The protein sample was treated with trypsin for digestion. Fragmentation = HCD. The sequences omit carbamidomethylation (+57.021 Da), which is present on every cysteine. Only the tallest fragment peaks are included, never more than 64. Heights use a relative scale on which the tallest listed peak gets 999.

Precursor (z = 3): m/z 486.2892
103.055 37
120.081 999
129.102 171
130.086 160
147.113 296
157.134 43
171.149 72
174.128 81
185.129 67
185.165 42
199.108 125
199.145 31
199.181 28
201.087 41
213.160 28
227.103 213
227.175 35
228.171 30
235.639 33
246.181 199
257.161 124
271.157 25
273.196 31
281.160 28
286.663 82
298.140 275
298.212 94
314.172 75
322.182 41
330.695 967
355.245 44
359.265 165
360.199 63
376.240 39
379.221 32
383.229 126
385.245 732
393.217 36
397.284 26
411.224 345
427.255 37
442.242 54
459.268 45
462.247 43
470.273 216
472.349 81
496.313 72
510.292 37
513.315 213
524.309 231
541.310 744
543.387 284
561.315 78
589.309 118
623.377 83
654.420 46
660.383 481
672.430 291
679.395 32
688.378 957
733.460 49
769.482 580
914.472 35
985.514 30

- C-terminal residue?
  It is lysine (K).

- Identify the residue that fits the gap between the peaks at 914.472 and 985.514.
  They sit 71.042 apart, and that matches alanine (A) (residue mass 71.037).

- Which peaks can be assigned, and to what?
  {"147.113": "y1+", "246.181": "y2+", "359.265": "y3+", "472.349": "y4+", "543.387": "y5+", "672.430": "y6+", "769.482": "y7+", "385.245": "y7++", "679.395": "y12++", "199.145": "b2+", "355.245": "b3+", "470.273": "b4+", "235.639": "b4++", "541.310": "b5+", "271.157": "b5++", "688.378": "b6+", "393.217": "b7++", "914.472": "b8+", "985.514": "b9+", "129.102": "y1-H2O+", "130.086": "y1-NH3+", "228.171": "y2-H2O+", "654.420": "y6-H2O+", "376.240": "y7-H2O++", "171.149": "a2+", "513.315": "a5+", "660.383": "a6+", "157.134": "int(AI-CO)", "185.129": "int(AI)", "185.165": "int(IV-CO)", "199.108": "int(PE-CO)", "199.181": "int(II-CO)", "201.087": "int(EA)", "213.160": "int(IV)", "227.103": "int(PE)", "227.175": "int(II)", "298.140": "int(PEA)", "298.212": "int(AII)", "314.172": "int(EAI)", "397.284": "int(AIIV)", "411.224": "int(PEAI)", "427.255": "int(EAII)", "442.242": "int(VRDA)", "524.309": "int(PEAII)", "623.377": "int(PEAIIV)", "120.081": "imm(F)"}

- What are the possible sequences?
  VVRDAFPEAIIVK
ID confidence: almost certain

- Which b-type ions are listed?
  b2, b3, b4, b5, b6, b7, b8 and b9.

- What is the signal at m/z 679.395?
  m/z: 679.395 | Ion: y12++ | Description: the last 12 residues (VRDAFPEAIIVK), charge 2+

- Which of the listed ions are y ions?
  y1, y2, y3, y4, y5, y6, y7 and y12.

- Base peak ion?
  The peak at m/z 120.081 is assigned to imm(F), which represents the immonium ion of phenylalanine.